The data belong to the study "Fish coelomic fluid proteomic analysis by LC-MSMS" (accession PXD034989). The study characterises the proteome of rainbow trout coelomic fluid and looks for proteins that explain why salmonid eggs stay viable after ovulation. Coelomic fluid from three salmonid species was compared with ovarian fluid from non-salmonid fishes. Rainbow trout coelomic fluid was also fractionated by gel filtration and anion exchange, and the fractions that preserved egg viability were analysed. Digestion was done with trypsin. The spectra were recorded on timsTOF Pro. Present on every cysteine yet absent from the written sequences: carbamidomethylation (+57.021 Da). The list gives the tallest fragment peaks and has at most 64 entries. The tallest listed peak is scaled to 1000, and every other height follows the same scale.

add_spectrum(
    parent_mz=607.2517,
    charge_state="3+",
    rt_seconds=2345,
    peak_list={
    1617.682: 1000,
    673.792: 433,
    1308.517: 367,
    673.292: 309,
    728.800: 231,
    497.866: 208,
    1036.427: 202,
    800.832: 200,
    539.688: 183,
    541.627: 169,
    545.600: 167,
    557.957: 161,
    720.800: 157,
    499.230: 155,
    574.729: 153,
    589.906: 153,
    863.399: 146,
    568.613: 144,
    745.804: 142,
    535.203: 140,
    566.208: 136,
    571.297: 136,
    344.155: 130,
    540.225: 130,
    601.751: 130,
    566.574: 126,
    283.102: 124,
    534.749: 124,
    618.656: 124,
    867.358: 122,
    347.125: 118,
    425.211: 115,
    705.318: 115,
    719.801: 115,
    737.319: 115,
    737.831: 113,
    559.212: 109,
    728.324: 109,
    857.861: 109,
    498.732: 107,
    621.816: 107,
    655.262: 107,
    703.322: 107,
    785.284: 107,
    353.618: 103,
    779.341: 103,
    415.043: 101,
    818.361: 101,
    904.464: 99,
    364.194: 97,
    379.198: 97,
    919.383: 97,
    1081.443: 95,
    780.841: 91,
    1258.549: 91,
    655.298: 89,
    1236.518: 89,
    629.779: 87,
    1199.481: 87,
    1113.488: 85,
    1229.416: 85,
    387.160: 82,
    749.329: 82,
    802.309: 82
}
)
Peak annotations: 1617.682 y(13) | 673.792 y(10) 2+ M+1 | 673.292 y(10) 2+ | 728.800 y(11)-NH3 2+ | 800.832 y(13)-NH3 2+ | 347.125 b(4) | 425.211 y(3) | 737.319 y(11) 2+ | 728.324 y(11)-H2O 2+ | 857.861 y(14)-H2O 2+ | 498.732 y(7) 2+ | 780.841 y(12) 2+ | 1258.549 y(9) | 629.779 y(9) 2+ | 387.160 int. DRD
Candidate: SDGSQSFDRDWNDYK
Reliability: 99%
Alternatives: none close
PTMs: none; Chemical formula: C77H106N22O30; Theoretical neutral mass: 1818.7445 Da; Error: -6.2 ppm; Intensity explained: 34%; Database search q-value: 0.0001; Observed mass: 1818.733 Da; Residues the ladder does not order: S1-D2, F7-D8, R9-N12, D13-K15